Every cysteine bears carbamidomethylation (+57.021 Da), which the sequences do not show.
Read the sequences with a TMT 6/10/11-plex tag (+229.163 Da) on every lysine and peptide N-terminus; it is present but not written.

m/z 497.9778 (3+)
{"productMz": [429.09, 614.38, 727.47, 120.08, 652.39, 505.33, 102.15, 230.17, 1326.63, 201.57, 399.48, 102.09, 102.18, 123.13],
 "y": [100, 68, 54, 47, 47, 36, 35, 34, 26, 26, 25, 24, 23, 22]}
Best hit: GVIDLIFEK - 99%
Modified residues: only the fixed ones
Monoisotopic mass: 1490.9114 Da
Precursor error: +0.1 ppm
Matched intensity: 50%
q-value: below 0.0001
Precursor neutral mass: 1490.912 Da
Marked peaks: 120.08: Imm-F, 230.17: whole tag, 505.33: y2, 614.38: b4, 652.39: y3, 727.47: b5

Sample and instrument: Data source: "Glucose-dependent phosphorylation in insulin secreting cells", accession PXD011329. Biological source: Rattus norvegicus. Sample details: strain: INS-1E; material: cell lysate; medium: Krebs-Ringer bicarbonate HEPES buffer; multiplexed conditions: high glucose 16.7 mM and low glucose 2.5 mM at 5, 30 and 60 min. Enzymatic digestion was performed using trypsin. Instrument for these spectra: LTQ Orbitrap Elite.